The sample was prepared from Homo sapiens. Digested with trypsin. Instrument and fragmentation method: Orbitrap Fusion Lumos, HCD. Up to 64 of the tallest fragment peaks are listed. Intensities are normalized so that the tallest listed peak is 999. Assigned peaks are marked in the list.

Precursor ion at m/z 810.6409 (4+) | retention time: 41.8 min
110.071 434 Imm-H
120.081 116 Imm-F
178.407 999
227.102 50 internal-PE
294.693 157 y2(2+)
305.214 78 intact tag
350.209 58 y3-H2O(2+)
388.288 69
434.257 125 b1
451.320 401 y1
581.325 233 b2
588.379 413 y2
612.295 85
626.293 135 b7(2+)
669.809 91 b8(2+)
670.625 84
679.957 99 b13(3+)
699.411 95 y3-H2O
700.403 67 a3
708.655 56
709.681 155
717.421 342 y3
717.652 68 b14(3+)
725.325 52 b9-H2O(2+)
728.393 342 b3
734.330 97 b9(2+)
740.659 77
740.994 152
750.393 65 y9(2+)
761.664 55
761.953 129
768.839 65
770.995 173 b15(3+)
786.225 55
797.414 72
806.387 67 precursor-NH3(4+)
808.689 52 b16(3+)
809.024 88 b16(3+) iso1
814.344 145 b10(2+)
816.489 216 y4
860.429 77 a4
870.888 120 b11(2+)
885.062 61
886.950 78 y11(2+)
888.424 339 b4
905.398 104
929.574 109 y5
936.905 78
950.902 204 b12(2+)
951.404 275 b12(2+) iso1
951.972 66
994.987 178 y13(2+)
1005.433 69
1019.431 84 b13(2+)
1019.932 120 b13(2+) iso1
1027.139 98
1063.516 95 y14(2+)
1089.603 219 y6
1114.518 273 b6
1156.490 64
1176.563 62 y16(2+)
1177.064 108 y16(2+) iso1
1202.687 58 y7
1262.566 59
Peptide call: [TMTpro]-EFFC[Carbamidomethyl]PEHSEC[Carbamidomethyl]IC[Carbamidomethyl]HIC[Carbamidomethyl]LVEHK[TMTpro], probability 99%
Calculated mass: 3238.5317 Da
Matched intensity: 72%
Residues whose order the peaks leave open: P5-E6